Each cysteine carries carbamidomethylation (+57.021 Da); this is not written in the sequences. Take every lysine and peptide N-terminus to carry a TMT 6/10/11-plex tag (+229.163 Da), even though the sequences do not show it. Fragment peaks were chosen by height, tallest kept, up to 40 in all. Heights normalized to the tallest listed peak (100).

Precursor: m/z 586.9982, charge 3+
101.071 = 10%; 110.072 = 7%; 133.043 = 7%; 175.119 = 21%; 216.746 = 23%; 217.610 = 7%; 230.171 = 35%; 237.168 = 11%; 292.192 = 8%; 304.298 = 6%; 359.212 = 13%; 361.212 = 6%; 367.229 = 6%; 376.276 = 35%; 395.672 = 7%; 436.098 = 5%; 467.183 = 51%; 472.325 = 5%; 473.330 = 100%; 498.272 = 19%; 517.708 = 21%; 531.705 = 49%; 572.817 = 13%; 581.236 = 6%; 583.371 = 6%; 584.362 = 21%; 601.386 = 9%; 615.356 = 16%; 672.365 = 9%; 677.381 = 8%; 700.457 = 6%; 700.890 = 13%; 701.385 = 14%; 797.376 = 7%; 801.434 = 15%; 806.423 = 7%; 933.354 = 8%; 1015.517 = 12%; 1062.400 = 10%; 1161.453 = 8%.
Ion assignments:
y1: 175.12
y5: 615.36
y10++: 700.89
b1: 359.21
b6++: 572.82
b8++: 672.37
imm. Q: 101.07
whole tag: 230.17
ID: EPSKEDAQLQR
Confidence in the match: probable
Other possibilities: -
Modifications: only the fixed ones
Calculated monoisotopic mass: 1757.9678 Da
Backbone bonds with an ion: 4 of 10
From protein: Large ribosomal subunit protein mL62 (Mrpl58, A0A8I6GEF9)
Residues: 218-228
Taxon: Rattus norvegicus
Residues the ladder does not order: P2-D6, A7-Q8, L9-Q10
Further peaks fit a co-eluting peptide: MHCCDEVQPK, charge 3, m/z 587.96; its peaks: y1 376.28, y2 473.33, b2 498.27, y3 601.39, y4 700.46, b5 933.35, b6 1062.40

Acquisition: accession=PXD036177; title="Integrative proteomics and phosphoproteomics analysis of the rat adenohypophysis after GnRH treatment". The sample analysed here came from Rattus norvegicus. The sample: material: adenohypophysis; multiplexed conditions: negative control and GnRH (gonadorelin) treated. The digesting enzyme was trypsin. The spectra come from Q Exactive HF, and fragmentation was by HCD.